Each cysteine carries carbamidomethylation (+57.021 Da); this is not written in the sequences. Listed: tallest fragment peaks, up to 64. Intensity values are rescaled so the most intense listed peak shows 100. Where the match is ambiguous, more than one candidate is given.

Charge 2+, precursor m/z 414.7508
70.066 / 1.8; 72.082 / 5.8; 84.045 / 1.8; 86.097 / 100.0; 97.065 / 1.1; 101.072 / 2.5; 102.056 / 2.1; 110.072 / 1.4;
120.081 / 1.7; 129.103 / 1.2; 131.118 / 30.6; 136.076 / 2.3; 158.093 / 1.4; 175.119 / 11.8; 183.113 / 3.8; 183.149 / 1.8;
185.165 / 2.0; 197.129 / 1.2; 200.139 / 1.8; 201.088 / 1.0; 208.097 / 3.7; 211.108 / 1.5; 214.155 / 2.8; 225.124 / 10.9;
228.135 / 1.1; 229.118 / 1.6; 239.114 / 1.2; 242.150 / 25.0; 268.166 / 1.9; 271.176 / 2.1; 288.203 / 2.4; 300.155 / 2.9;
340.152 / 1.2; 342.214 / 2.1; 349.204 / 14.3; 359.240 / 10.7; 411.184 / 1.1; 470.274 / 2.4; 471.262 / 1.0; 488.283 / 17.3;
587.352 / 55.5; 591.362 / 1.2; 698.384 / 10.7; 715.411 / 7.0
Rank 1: LQVEAIR, probability 0.99
Chemical formula: C36H65N11O11
Monoisotopic mass: 827.4865 Da
Matched intensity: 83%
Cleavages seen: 6 of 6
Protein match: Aspartate carbamoyltransferase regulatory chain (pyrI, Q7MZ14)
Location: 7-13
Species: Photorhabdus laumondii
What each peak is: 175.119: y1, 288.203: y2, 359.240: y3, 488.283: y4, 587.352: y5, 715.411: y6, 242.150: b2, 158.093: y1-NH3, 271.176: y2-NH3, 342.214: y3-NH3, 470.274: y4-H2O, 698.384: y6-NH3, 349.204: y6-H2O++, 225.124: b2-NH3, 214.155: a2, 200.139: int QV-CO, 201.088: int EA, 211.108: int VE-H2O, 228.135: int QV, 229.118: int VE, 300.155: int VEA, 72.082: imm V, 84.045: imm E-H2O, 86.097: imm L/I, 101.072: imm Q, 102.056: imm E

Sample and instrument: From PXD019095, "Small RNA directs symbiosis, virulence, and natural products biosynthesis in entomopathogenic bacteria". Species of origin: Photorhabdus laumondii. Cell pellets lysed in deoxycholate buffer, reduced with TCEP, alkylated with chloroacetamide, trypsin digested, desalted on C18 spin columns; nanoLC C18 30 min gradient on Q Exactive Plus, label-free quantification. The peptides result from digestion with trypsin.